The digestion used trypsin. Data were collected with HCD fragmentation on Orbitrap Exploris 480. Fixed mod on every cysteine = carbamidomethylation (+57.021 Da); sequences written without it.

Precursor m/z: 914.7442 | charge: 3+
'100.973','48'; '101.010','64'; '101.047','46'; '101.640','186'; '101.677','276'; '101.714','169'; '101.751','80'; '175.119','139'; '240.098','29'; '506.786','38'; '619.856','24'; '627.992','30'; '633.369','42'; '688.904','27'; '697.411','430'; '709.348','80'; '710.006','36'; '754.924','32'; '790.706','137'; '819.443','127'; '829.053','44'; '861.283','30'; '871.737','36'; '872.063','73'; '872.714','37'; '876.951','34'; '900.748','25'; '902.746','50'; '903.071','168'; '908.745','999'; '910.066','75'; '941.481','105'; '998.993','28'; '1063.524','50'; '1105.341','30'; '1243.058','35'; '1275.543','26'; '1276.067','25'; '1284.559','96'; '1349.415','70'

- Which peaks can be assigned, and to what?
  175.119: y1; 240.098: b2-H2O; 506.786: y9++; 633.369: y11++; 688.904: y12-NH3++; 697.411: y12++; 754.924: y13++; 790.706: y20+++; 819.443: y14++; 861.283: b7; 871.737: y22+++; 872.063: y22+++ isotope; 876.951: y15++; 908.745: precursor-H2O+++; 941.481: y16++; 998.993: y17++; 1063.524: y18++; 1105.341: b9; 1243.058: y21++; 1275.543: b22-H2O++; 1284.559: b22++; 1349.415: b11

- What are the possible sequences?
  EQDEDEDEDEDKPRPSRPSQGKR
Probability: 99%
Runners-up: none